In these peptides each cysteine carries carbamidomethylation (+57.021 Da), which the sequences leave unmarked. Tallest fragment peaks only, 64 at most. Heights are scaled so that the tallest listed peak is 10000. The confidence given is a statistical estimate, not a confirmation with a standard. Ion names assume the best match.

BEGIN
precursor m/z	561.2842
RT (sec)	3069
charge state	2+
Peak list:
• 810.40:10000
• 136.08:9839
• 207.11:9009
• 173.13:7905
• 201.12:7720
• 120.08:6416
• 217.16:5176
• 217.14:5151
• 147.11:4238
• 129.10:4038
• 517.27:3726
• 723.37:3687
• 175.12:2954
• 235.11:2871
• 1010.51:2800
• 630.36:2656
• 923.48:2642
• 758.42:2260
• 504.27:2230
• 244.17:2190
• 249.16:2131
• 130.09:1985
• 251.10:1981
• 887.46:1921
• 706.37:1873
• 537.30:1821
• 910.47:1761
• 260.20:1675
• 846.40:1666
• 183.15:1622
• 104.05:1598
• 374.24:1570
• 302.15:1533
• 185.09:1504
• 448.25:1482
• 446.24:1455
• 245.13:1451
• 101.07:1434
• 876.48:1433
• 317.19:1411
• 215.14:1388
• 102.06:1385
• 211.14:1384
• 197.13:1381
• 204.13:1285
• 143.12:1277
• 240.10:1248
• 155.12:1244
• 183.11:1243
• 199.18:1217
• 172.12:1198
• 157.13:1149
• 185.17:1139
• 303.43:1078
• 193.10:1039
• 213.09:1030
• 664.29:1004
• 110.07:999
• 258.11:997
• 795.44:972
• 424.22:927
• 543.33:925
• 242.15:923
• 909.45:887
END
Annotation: 175.12 y(1); 317.19 y(3); 446.24 y(4); 517.27 y(5); 630.36 y(6); 758.42 y(7); 887.46 y(8); 235.11 b(2); 207.11 a(2); 101.07 imm Q; 102.06 imm E; 120.08 imm F
Leading candidate: SFEQLAEAAR
ID confidence: very high
Other contenders: none
Chemical formula: C48H76N14O17 | Backbone bonds with an ion: 7 of 9 | Precursor neutral mass: 1120.554 Da | Stretches of unproven order: S1-F2

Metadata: Protease: trypsin. Fragmentation technique: HCD.